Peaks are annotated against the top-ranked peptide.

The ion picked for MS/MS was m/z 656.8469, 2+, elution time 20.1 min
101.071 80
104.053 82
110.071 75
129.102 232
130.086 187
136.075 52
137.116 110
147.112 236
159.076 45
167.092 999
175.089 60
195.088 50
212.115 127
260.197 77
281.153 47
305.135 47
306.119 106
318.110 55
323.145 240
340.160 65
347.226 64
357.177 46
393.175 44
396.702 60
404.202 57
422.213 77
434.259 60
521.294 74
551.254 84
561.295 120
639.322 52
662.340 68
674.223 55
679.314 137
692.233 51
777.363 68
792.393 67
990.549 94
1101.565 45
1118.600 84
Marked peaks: 101.071 [Q immonium], 110.071 [H immonium], 129.102 [y1-H2O], 130.086 [y1-NH3], 147.112 [y1], 167.092 [a1], 260.197 [y2], 305.135 [b2-H2O], 306.119 [b2-NH3], 323.145 [b2], 340.160 [b5++], 347.226 [y3], 357.177 [int(QVE)], 396.702 [b6++], 404.202 [b3-H2O], 422.213 [b3], 434.259 [y4], 521.294 [y5], 551.254 [b4], 679.314 [b5], 792.393 [b6], 990.549 [y9], 1101.565 [y10-NH3], 1118.600 [y10]
Assignment: H(+57.02)QVEQLSSSLK
P(correct): 75%
Also possible: (+57.02)-HQVEQLSSSLK (15%)
Measured neutral mass: 1311.679 Da

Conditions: Source organism: Homo sapiens. Recorded for this sample: strain: HEK293T; material: nuclear extract pull-down; extract: mononucleosome pull-down, in-gel digest; bait: H2AK119ub1 mononucleosome and unmodified H2A mononucleosome mixed. Enzyme used for proteolysis: trypsin. Run on Q Exactive, fragmented with HCD.